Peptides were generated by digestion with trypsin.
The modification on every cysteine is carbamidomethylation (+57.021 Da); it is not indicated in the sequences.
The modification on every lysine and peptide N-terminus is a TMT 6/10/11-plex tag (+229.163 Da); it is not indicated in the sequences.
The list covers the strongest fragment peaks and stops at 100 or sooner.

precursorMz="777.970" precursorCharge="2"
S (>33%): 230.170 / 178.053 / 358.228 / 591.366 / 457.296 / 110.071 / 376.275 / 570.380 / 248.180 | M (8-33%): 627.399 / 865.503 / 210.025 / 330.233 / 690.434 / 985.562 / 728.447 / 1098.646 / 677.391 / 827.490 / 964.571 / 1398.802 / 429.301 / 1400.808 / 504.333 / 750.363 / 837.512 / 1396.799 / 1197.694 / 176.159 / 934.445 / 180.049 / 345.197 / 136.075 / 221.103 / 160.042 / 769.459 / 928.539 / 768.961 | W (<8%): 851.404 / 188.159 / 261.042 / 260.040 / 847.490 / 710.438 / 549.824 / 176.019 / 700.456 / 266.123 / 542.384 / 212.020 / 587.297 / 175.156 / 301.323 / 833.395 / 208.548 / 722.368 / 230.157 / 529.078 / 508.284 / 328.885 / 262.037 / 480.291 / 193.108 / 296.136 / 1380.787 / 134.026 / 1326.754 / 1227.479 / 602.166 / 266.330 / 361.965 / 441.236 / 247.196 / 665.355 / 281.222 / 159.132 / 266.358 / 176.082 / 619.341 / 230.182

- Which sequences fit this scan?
  1. QVLGTHVSQK - confident, 99%

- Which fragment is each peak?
  110.071 imm. H | 230.170 tag ion | 296.136 internal GTH | 330.233 a1 | 358.228 b1 | 376.275 y1 | 429.301 a2 | 457.296 b2 | 504.333 y2 | 542.384 a3 | 549.824 y8^2 | 570.380 b3 | 591.366 y3 | 627.399 b4 | 690.434 y4 | 700.456 a5 | 710.438 b5-H2O | 728.447 b5 | 768.961 p-H2O^2 | 769.459 p-NH3^2 | 827.490 y5 | 837.512 a6 | 847.490 b6-H2O | 865.503 b6 | 928.539 y6 | 964.571 b7 | 985.562 y7 | 1098.646 y8

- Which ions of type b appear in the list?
  b1, b2, b3, b4, b5, b6 and b7.